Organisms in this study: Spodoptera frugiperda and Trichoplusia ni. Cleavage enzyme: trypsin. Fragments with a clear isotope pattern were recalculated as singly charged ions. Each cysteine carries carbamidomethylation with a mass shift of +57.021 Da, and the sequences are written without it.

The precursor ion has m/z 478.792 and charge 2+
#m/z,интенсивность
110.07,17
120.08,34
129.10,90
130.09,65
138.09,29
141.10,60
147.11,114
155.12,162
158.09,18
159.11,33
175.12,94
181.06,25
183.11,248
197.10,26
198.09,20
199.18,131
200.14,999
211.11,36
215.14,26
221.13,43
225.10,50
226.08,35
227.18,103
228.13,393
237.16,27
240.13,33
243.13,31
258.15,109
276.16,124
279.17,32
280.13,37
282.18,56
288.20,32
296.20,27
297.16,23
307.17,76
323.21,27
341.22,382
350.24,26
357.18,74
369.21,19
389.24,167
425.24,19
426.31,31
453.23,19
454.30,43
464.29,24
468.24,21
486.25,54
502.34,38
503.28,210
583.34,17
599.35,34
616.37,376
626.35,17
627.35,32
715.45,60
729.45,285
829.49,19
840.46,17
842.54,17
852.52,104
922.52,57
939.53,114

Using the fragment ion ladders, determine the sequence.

The precursor m/z of 478.792 at charge 2+ translates to a neutral mass of 955.569 Da.

The y ladder begins at 19.018 (water plus a proton) and is read from the C-terminus:
y1 147.11: +128.09 = K
y2 276.16: +129.05 = E
y3 389.24: +113.08 = L/I
y4 503.28: +114.04 = N
y5 616.37: +113.09 = L/I
y6 729.45: +113.08 = L/I
y7 842.54: +113.09 = L/I
Gap between the last y ion and the whole peptide (MH+): 114.04 = N

b fragments, read from the N-terminus, starting with one proton (1.007):
b2 228.13: +227.12 = possibly A + R, or L/I + N, or Q + V
b3 341.22: +113.09 = L/I
b4 454.30: +113.08 = L/I

Answer: the peptide is NLLINLEK, with calculated mass 955.570 Da. The ladders do not distinguish L from I.

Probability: 99%
Identified fragments: 147.11: y1 | 276.16: y2 | 389.24: y3 | 503.28: y4 | 616.37: y5 | 729.45: y6 | 842.54: y7 | 228.13: b2 | 341.22: b3 | 454.30: b4 | 129.10: y1-18 | 130.09: y1-17 | 258.15: y2-18 | 486.25: y4-17 | 211.11: b2-17 | 323.21: b3-18 | 200.14: a2 | 426.31: a4 | 199.18: internal LL-28 | 215.14: internal LE-28 | 227.18: internal LL | 243.13: internal LE | 357.18: internal NLE